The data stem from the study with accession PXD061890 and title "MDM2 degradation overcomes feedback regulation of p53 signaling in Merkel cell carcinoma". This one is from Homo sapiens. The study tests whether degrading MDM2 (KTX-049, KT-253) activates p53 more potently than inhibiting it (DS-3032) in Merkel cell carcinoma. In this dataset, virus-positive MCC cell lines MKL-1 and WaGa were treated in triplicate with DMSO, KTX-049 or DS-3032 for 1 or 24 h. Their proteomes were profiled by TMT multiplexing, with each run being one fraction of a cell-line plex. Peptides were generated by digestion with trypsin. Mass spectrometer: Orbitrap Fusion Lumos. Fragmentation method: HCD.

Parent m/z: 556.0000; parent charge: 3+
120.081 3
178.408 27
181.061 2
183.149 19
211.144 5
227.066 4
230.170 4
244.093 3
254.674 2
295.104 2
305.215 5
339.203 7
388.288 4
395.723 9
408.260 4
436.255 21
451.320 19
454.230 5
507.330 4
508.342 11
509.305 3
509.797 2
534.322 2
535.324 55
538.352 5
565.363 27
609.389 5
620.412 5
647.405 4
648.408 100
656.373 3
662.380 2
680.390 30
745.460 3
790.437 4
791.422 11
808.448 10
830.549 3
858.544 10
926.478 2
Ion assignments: y_1 at 451.320, y_2 at 508.342, y_2 2+ at 254.674, y_3 at 565.363, y_4 at 680.390, y_5 at 808.448, y_7 2+ at 509.797, b_1 at 436.255, b_2 at 535.324, b_3 at 648.408, b_4 at 745.460, b_5 at 858.544, y_4-H2O at 662.380, y_5-H2O at 790.437, y_5-NH3 at 791.422, y_5-H2O 2+ at 395.723, a_1 at 408.260, a_2 at 507.330, a_3 at 620.412, a_5 at 830.549, LP-CO internal at 183.149, LP internal at 211.144, QD internal at 244.093, PIQ internal at 339.203, PIQD internal at 454.230, cleaved tag at 305.215
Proposed sequence: [+304.2071]-MVLPIQDGGK[+304.2071], probability 99%
Modified residues: a TMTpro tag on the N-terminus and a TMTpro tag on K10
Molecular formula: C62[13C]14H130N14[15N]4O20S
Precursor error: +0.1 ppm
Bonds covered: 9 of 9
Source protein: Integrator complex subunit 10 (INTS10, Q9NVR2)
Observed mass: 1664.978 Da
Specificity: one end was not made by the enzyme
Order not shown by the fragments: none